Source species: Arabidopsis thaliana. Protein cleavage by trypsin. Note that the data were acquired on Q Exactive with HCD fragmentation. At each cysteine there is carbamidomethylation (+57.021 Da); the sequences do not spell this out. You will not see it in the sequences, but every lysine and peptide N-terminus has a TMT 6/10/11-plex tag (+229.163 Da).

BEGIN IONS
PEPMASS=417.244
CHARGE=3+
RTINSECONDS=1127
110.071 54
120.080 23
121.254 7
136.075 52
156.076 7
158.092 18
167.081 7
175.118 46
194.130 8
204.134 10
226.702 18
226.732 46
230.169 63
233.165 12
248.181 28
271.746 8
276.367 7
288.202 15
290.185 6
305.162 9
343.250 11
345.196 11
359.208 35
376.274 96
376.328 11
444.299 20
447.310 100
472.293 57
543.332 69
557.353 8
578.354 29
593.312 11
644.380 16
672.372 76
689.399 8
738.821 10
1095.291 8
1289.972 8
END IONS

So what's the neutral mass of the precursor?
1248.710 Da, i.e. (m/z − 1.00728) × 3.

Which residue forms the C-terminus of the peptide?
Lysine (K)

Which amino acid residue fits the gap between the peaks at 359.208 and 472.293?
gap=113.085; residue=leucine or isoleucine (L/I); residue mass=113.084

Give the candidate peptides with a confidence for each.
ELAEMAK (confidence 99%)

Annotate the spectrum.
m/z 376.274: y1
m/z 447.310: y2
m/z 578.354: y3
m/z 359.208: b1
m/z 472.293: b2
m/z 543.332: b3
m/z 672.372: b4
m/z 345.196: y4-H2O++
m/z 444.299: a2
m/z 644.380: a4
m/z 230.169: intact tag

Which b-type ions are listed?
b1, b2, b3 and b4.

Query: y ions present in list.
y1, y2 and y3.